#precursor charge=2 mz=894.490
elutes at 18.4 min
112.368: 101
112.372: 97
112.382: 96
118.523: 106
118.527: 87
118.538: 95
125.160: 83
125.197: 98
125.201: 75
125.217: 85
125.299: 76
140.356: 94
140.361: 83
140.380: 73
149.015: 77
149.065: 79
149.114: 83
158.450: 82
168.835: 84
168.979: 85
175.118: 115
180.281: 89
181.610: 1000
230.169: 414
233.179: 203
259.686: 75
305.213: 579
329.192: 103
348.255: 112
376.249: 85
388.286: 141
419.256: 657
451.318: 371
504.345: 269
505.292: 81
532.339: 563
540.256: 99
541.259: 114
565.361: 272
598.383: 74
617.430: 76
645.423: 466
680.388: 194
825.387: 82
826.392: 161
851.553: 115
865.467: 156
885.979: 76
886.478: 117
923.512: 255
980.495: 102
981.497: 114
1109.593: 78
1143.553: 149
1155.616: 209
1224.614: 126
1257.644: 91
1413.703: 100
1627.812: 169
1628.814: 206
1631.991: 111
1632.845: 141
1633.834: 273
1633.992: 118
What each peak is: y1 +K(+304.21) 451.318; y2 +N 565.361; y3 +D 680.388; y5 +NA 865.467; y6 +D 980.495; y7 +Y 1143.553; b1 +(+304.21)-N 419.256; b2 +L 532.339; b3 +I 645.423; b5 +YD 923.512; a2 504.345; a3 617.430; parent-NH3^2+ 885.979; cleaved tag 305.213; parent-NH3^2+ 13C 886.478; y6 13C 981.497
Sequence: (+304.21)-NLIYDNADNK(+304.21)
Certainty: very strong, 99%
Mods: a TMTpro tag on the N-terminus and a TMTpro tag on K10 | Molecular formula: C66[13C]14H128N16[15N]4O25 | Theoretical neutral mass: 1786.9711 Da | Share of listed intensity explained: 41% | Bond coverage: 8 of 9 | Protein match: Plakophilin-3 (PKP3, Q9Y446) | Species: Homo sapiens

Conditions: The biological source of the sample is Homo sapiens. Recorded for this sample: material: Merkel cell carcinoma cells. Protease: trypsin. Instrument: Orbitrap Eclipse, HCD.